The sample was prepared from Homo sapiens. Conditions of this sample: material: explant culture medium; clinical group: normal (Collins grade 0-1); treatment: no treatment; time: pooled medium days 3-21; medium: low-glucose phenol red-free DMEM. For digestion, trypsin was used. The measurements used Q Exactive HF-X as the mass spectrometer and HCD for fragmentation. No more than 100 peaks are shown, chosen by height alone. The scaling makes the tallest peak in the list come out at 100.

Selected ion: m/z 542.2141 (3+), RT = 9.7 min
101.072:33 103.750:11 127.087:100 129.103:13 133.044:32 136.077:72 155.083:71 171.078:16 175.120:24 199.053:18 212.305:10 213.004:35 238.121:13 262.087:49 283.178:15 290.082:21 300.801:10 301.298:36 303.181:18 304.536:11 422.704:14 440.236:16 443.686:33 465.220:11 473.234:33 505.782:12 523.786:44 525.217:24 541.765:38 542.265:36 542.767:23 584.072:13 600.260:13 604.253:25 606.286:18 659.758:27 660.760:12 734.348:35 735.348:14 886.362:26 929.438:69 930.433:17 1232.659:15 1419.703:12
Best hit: C[Carbamidomethyl]EQGTYGNDC[Carbamidomethyl]HQR
Match probability: 0.99
Modifications: carbamidomethylation on C1 and carbamidomethylation on C10
Molecular formula: C62H93N23O25S2
Calculated mass: 1623.6154 Da
Precursor mass error: +3.1 ppm
Explained intensity: 31%
Backbone bonds with an ion: 7 of 12
Protein match: Multiple epidermal growth factor-like domains protein 10 (MEGF10, Q96KG7)
Location: 182-194
Taxon: Homo sapiens
Neutral mass: 1623.620 Da
Residues the ladder does not order: C1-E2, G4-T5, G7-C10
Explained peaks: 175.120 y1 +R, 303.181 y2 +Q, 440.236 y3 +H, 886.362 y7, 443.686 y7²⁺, 525.217 y8²⁺ +Y, 604.253 y10²⁺ +GT, 290.082 b2 +C[Carbamidomethyl]E, 133.044 a1, 262.087 a2, 101.072 imm. Q, 136.077 imm. Y